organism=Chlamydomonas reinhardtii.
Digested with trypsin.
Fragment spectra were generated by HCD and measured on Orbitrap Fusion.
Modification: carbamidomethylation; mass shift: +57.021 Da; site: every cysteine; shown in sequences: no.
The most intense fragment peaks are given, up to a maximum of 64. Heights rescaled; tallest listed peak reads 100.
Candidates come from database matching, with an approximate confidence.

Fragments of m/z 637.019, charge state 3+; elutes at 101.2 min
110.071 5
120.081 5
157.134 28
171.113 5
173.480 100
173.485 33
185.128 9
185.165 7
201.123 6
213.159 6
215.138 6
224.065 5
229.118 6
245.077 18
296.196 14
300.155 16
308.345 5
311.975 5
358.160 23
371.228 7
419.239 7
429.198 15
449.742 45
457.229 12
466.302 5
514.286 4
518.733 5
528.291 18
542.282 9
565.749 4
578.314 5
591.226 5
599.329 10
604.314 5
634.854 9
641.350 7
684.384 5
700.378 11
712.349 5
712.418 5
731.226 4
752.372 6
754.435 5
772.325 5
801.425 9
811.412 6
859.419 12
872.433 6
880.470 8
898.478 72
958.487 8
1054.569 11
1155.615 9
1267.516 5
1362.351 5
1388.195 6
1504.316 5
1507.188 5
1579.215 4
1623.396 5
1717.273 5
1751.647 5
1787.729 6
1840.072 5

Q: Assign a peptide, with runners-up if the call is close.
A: ALDELVITGVPTTAPFHK
Estimated confidence: firm

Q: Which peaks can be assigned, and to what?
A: 528.291 is y4, 599.329 is y5, 700.378 is y6, 801.425 is y7, 898.478 is y8, 449.742 is y8^2, 1054.569 is y10, 1155.615 is y11, 578.314 is y11^2, 634.854 is y12^2, 684.384 is y13^2, 185.128 is b2, 300.155 is b3, 429.198 is b4, 542.282 is b5, 641.350 is b6, 754.435 is b7, 880.470 is y8-18, 157.134 is a2, 514.286 is a5, 185.165 is internal LV-28, 201.123 is internal LD-28, 213.159 is internal LV, 215.138 is internal IT, 229.118 is internal LD, 245.077 is internal DE, 358.160 is internal LDE, 371.228 is internal VITG, 457.229 is internal DELV, 110.071 is H immonium, 120.081 is F immonium

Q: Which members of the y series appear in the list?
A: y4, y5, y6, y7, y8, y10, y11, y12 and y13.